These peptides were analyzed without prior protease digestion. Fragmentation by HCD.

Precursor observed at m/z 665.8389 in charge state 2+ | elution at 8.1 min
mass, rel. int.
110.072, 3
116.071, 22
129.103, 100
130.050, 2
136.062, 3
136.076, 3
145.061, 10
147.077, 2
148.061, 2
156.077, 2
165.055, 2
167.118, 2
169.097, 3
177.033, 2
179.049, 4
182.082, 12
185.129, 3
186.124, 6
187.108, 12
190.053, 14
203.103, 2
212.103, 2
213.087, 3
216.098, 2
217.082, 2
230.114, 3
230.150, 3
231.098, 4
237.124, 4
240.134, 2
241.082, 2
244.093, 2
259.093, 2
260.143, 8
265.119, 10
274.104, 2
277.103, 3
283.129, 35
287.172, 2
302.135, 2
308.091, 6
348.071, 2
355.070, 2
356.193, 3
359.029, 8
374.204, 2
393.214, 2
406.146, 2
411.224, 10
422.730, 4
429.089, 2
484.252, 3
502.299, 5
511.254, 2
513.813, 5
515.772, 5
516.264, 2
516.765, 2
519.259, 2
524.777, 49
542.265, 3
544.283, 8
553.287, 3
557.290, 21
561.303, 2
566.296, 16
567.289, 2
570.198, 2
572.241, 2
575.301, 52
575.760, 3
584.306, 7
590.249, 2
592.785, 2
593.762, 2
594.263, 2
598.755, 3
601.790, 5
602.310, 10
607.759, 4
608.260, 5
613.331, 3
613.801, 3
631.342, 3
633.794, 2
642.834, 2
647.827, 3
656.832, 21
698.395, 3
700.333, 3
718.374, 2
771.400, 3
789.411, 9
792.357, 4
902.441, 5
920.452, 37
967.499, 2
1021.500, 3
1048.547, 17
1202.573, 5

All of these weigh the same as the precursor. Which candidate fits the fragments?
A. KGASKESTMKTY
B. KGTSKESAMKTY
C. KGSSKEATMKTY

B, i.e. KGTSKESAMKTY. Matched b and y ion counts: 12 for A, 18 for B and 12 for C.

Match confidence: firm, 99%
Annotated peaks:
182.082: y1
283.129: y2
411.224: y3
542.265: y4
700.333: y6
1202.573: y11
601.790: y11(2+)
186.124: b2
287.172: b3
374.204: b4
502.299: b5
631.342: b6
718.374: b7
789.411: b8
920.452: b9
1048.547: b10
524.777: b10(2+)
575.301: b11(2+)
265.119: y2-H2O
393.214: y3-H2O
592.785: y11-H2O(2+)
169.097: b2-NH3
356.193: b4-H2O
613.331: b6-H2O
771.400: b8-H2O
902.441: b9-H2O
515.772: b10-H2O(2+)
516.264: b10-NH3(2+)
566.296: b11-H2O(2+)
656.832: precursor-H2O(2+)
217.082: int ES
230.150: int KT
260.143: int MK
136.076: imm Y
516.765: b10-NH3(2+)+i